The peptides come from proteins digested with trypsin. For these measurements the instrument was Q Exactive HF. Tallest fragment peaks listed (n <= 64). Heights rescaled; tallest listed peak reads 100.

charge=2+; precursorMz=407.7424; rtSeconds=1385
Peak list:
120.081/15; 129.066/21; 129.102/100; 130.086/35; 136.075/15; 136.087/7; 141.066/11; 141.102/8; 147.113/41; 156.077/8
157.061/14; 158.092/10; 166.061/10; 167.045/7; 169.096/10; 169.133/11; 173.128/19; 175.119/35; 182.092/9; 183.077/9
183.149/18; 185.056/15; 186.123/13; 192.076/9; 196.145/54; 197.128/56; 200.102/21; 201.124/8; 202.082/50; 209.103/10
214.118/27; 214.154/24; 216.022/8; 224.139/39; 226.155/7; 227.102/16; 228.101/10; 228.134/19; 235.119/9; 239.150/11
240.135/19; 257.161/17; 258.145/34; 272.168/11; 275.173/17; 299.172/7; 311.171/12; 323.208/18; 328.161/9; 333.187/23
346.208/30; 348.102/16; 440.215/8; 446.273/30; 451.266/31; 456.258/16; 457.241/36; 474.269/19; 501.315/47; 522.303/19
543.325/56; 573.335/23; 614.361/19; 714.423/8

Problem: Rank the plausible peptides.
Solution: {"QLVQAQK": "99%"}

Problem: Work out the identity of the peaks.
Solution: {"129.10": "y1-H2O", "130.09": "y1-NH3", "147.11": "y1", "214.15": "a2", "224.14": "b2-H2O", "257.16": "y2-H2O", "258.15": "y2-NH3", "275.17": "y2", "299.17": "internal VQA", "323.21": "b3-H2O", "328.16": "internal QAQ", "346.21": "y3", "451.27": "b4-H2O", "456.26": "y4-H2O", "457.24": "y4-NH3", "474.27": "y4", "522.30": "b5-H2O", "573.34": "y5"}

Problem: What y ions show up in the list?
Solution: y1, y2, y3, y4 and y5.